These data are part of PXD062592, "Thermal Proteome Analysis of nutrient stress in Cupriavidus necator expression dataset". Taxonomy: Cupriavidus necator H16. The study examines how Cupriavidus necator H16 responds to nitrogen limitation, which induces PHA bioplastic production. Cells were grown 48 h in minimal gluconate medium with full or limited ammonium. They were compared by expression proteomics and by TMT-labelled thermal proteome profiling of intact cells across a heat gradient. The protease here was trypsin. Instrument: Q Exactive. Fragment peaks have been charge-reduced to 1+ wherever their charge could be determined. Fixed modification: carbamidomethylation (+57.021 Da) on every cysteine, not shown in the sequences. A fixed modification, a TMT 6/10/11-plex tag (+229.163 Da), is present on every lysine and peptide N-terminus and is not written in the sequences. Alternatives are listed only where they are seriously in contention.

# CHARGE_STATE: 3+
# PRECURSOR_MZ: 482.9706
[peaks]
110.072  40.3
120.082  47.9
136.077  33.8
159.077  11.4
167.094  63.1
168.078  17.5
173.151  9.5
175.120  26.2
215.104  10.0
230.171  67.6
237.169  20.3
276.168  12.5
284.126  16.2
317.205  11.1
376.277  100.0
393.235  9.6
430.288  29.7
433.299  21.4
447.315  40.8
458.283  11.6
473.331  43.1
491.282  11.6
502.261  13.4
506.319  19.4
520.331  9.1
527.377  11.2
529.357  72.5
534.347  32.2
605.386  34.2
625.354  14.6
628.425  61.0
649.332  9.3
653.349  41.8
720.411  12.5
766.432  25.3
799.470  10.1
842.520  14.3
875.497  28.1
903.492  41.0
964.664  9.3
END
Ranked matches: {"SLVVVDASAK": "99%"}
Modified residues: only the fixed ones; Calculated monoisotopic mass: 1445.8859 Da; Error: +2.8 ppm; Explained intensity: 43%; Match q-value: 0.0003; Taxon: Cupriavidus necator; Measured neutral mass: 1445.890 Da; Peptide ends: one end was not made by the enzyme
Ion assignments: y1 at 376.28 | y2 at 447.32 | y3 at 534.35 | y4 at 605.39 | y5 at 720.41 | b1 at 317.21 | b2 at 430.29 | b3 at 529.36 | b4 at 628.43 | b6 at 842.52 | cleaved tag at 230.17